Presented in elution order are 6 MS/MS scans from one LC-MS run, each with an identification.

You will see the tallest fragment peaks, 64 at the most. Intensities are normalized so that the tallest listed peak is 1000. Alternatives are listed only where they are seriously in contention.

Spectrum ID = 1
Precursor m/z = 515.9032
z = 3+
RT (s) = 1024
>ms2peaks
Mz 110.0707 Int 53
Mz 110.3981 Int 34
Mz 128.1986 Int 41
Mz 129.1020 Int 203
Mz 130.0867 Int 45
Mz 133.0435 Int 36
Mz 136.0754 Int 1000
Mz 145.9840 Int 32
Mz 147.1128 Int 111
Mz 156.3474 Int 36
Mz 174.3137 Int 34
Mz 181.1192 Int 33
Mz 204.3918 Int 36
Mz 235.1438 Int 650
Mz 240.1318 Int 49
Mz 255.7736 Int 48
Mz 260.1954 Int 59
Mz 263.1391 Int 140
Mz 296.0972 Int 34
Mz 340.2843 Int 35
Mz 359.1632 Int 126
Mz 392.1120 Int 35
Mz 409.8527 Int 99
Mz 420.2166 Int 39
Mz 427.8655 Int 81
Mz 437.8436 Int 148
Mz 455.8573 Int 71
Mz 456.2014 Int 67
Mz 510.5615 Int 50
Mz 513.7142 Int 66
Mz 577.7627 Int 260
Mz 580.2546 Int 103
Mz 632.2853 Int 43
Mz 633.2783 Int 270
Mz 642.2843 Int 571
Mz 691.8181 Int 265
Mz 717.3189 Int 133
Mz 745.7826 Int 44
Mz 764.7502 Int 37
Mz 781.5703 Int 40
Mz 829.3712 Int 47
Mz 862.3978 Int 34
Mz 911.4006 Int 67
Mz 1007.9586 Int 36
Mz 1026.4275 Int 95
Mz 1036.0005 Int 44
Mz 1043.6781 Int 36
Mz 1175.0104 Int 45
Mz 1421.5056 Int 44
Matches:
* YVQ[Deamidated]KDGHHC[Carbamidomethyl]C[Carbamidomethyl]LK: almost certain
Protein match: Four and a half LIM domains protein 1 (FHL1, Q13642)
Taxon: Homo sapiens
Precursor neutral mass: 1544.688 Da
Ions assigned:
136.08	Imm-Y
235.14	a2
642.28	y10++
633.28	y10-H2O++
691.82	y11++
577.76	y9++
129.10	y1-H2O
263.14	b2
717.32	y5
359.16	y5++
147.11	y1
580.25	y4
1026.43	y8
456.20	y7++
911.40	y7
513.71	y8++
260.20	y2
110.07	Imm-H
829.37	b7
130.09	y1-NH3
133.04	Imm-C(cam)

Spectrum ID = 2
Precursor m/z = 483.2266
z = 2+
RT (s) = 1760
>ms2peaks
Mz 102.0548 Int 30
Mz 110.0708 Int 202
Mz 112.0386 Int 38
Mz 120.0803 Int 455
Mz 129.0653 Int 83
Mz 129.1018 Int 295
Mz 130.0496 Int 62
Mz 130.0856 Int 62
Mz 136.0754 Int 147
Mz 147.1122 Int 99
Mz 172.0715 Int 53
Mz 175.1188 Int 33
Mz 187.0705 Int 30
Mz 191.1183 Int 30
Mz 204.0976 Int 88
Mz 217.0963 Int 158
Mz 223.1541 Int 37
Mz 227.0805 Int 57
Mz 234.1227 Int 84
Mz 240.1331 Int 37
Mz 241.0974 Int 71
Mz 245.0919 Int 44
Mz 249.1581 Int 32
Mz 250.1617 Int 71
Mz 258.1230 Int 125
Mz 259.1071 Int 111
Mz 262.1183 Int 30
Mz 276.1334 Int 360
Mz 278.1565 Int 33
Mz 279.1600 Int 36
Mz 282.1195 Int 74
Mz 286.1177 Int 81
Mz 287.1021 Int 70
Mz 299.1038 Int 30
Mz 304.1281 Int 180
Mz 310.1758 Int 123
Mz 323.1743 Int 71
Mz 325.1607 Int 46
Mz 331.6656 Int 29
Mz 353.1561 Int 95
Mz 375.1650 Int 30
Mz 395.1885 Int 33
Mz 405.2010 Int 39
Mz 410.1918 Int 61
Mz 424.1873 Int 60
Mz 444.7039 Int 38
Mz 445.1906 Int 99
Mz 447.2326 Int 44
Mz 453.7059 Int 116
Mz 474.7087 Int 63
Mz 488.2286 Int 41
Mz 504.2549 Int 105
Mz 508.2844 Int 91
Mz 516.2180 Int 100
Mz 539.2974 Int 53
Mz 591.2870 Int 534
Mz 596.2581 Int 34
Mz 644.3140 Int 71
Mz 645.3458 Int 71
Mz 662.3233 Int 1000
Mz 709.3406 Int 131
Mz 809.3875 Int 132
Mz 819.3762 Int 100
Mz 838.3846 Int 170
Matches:
* [Acetyl]-NFASGHYK: almost certain
Protein match: Annexin A10 (ANXA10, Q9UJ72)
Taxon: Homo sapiens
Precursor neutral mass: 964.439 Da
Ions assigned:
662.32	y6
591.29	y5
120.08	Imm-F
276.13	a2
129.10	y1-H2O
110.07	Imm-H
304.13	b2
136.08	Imm-Y
809.39	y7
310.18	y2
504.25	y4
147.11	y1
353.16	internal ASGH
129.07	a1
286.12	b2-H2O
282.12	internal SGH
644.31	y6-H2O
287.10	b2-NH3
474.71	p-NH3++
130.09	y1-NH3
447.23	y3
405.20	y7++
375.17	b3
331.67	y6++

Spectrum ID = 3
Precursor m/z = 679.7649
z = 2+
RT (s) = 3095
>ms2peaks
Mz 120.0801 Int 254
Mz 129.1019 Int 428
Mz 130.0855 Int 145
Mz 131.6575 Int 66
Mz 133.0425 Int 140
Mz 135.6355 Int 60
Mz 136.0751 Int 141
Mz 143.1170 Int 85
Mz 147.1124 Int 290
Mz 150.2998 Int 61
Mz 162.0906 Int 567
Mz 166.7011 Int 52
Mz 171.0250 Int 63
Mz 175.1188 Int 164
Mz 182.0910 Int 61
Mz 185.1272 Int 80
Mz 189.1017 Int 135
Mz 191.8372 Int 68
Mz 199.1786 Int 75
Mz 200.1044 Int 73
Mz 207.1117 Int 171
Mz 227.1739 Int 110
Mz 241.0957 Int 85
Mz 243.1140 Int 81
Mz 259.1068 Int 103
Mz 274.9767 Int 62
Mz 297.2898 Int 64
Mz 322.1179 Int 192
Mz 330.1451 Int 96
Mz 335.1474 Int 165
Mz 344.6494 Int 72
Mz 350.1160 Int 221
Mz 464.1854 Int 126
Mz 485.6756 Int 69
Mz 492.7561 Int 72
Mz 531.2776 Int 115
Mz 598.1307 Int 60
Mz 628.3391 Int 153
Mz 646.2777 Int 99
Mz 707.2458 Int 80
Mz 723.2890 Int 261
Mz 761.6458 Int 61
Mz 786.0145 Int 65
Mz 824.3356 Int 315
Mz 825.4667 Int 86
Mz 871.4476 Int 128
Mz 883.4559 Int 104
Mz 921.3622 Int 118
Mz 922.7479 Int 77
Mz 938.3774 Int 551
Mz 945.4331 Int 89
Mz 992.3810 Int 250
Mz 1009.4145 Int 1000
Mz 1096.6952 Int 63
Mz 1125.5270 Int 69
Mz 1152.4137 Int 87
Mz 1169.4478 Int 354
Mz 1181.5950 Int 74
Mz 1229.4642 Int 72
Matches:
* [Acetyl]-FC[Carbamidomethyl]ANTC[Carbamidomethyl]VEC[Carbamidomethyl]R: almost certain
Protein match: Four and a half LIM domains protein 1 (FHL1, Q13642)
Taxon: Homo sapiens
Precursor neutral mass: 1357.515 Da
Ions assigned:
1009.41	y8
162.09	a1
938.38	y7
1169.45	y9
824.34	y6
723.29	y5
120.08	Imm-F
992.38	y8-NH3
350.12	b2
322.12	a2
335.15	y2
175.12	y1
133.04	Imm-C(cam)
464.19	y3
1152.41	y9-NH3

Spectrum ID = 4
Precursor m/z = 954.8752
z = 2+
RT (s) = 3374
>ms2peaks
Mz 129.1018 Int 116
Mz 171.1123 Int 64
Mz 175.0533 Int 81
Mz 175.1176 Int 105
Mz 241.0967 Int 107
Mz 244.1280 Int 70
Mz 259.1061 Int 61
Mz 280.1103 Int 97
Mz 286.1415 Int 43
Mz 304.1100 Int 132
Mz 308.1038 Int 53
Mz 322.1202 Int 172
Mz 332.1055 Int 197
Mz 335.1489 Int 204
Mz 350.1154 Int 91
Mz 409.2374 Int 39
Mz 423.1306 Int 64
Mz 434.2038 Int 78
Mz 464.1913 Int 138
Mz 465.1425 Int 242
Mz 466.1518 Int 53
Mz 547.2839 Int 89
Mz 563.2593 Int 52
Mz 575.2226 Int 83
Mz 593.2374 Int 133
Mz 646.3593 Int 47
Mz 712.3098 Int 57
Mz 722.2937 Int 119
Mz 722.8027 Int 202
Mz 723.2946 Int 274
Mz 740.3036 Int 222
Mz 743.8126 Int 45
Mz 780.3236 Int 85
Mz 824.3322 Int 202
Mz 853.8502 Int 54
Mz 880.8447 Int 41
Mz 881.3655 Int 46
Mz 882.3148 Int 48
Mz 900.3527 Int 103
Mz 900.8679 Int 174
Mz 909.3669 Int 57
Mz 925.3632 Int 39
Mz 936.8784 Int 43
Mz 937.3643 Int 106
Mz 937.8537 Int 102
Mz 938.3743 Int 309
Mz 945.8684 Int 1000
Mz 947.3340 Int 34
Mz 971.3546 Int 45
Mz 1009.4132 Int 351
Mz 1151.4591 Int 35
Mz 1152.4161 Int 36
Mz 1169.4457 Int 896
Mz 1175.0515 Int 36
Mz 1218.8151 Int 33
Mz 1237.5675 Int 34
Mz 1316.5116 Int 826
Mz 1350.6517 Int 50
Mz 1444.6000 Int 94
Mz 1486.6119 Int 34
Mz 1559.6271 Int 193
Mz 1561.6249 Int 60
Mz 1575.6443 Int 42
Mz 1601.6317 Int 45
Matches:
* [Acetyl]-C[Carbamidomethyl]FDKFC[Carbamidomethyl]ANTC[Carbamidomethyl]VEC[Carbamidomethyl]R: almost certain
Protein match: Four and a half LIM domains protein 1 (FHL1, Q13642)
Taxon: Homo sapiens
Precursor neutral mass: 1907.736 Da
Ions assigned:
945.87	p-H2O++
1169.45	y9
1316.51	y10
1009.41	y8
938.37	y7
723.29	y5
465.14	b3
740.30	b5
335.15	y2
722.80	y11++
824.33	y6
332.11	b2-H2O
1559.63	y12
322.12	a2
464.19	y3
593.24	b4
722.29	b5-H2O
175.12	y1
280.11	internal FC[Carbamidomethyl]-CO
1444.60	y11
350.12	b2
780.32	y12++
575.22	b4-H2O
175.05	a1
244.13	internal DK
712.31	a5
853.85	y13++
308.10	internal FC[Carbamidomethyl]
563.26	y4
882.31	b6-H2O
1152.42	y9-NH3

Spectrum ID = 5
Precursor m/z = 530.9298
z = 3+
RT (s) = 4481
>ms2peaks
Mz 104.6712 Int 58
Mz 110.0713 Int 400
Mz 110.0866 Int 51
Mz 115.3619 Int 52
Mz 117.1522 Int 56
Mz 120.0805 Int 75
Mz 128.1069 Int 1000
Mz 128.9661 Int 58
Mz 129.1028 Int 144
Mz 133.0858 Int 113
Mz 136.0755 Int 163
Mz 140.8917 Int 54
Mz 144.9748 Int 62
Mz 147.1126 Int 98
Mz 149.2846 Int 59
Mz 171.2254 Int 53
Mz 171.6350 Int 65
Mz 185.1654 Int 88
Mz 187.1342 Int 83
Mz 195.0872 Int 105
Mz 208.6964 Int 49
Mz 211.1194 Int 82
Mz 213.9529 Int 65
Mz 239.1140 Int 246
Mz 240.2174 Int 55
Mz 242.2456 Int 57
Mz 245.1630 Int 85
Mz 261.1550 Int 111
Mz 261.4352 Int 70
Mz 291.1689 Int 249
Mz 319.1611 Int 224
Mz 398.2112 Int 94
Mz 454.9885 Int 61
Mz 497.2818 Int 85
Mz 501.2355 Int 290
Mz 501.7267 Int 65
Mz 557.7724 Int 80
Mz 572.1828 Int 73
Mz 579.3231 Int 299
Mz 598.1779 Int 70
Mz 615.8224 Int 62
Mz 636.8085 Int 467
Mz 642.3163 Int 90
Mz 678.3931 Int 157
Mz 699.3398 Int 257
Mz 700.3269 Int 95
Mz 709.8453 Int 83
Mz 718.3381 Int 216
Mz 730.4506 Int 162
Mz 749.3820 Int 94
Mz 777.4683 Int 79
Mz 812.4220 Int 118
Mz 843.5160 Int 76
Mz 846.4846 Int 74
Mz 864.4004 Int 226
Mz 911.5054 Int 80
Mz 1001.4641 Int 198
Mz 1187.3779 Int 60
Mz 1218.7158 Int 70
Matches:
* [Acetyl]-LYSAIHDFGFHNK: almost certain
Protein match: Annexin A10 (ANXA10, Q9UJ72)
Taxon: Homo sapiens
Precursor neutral mass: 1589.768 Da
Ions assigned:
128.11	a1
636.81	y11++
110.07	Imm-H
501.24	y8++
291.17	a2
864.40	y7
319.16	b2
718.34	y12++
1001.46	y8
136.08	Imm-Y
129.10	y1-H2O
261.16	y2
147.11	y1
398.21	y3
749.38	y6
557.77	y9++
120.08	Imm-F

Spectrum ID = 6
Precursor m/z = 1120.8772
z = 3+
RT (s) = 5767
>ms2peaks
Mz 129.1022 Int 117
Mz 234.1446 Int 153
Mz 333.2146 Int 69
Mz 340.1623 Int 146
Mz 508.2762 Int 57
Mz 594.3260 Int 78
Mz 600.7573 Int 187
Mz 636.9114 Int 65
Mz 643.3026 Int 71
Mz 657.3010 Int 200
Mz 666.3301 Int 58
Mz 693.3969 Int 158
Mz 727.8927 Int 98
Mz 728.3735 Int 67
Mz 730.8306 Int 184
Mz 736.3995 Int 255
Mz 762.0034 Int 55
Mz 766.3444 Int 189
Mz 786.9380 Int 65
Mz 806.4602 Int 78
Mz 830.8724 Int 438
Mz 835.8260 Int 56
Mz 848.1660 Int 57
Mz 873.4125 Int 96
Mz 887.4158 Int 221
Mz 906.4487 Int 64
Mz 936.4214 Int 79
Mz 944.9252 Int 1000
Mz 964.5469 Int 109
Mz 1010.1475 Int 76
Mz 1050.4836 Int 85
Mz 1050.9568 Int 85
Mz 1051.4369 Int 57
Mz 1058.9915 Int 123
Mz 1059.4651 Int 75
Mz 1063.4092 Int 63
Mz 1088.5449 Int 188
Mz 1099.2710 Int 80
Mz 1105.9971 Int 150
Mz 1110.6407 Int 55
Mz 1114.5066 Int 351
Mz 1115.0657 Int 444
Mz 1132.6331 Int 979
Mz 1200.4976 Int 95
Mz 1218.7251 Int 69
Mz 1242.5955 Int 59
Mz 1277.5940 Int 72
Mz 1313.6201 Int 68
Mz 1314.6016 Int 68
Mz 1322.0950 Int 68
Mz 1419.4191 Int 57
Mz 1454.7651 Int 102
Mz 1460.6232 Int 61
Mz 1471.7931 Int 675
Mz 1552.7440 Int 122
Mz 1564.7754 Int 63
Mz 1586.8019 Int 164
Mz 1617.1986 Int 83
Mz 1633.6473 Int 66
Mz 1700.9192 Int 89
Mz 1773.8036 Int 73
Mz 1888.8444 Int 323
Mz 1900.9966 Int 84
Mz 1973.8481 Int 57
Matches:
* KQGSTTDNAC[Carbamidomethyl]HLFAELDPNQPASAIVNFVSK isolated at M+1: highly likely
Protein match: Tensin-1 (TNS1, Q9HBL0)
Taxon: Homo sapiens
Precursor neutral mass: 3359.610 Da (M+1 peak)
Ions assigned:
944.93	b17++
1132.63	y11
1471.79	y14
830.87	b15++
1114.51	b20++
1888.84	b17
736.40	y14++
887.42	b16++
657.30	b12++
766.34	b14++
600.76	b11++
730.83	b13++
1586.80	y15
693.40	y6
234.14	y2
1106.00	b20-NH3++
340.16	internal PNQ
129.10	y1-H2O
964.55	y9
1454.77	y14-NH3
727.89	y14-NH3++
1200.50	b11
1050.48	b19++
936.42	b17-NH3++
594.33	y5
1773.80	b16
1277.59	b24++
333.21	y3
906.45	y17-NH3++

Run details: Species sampled: Homo sapiens. The proteins were cleaved with trypsin. Dissociation method: HCD.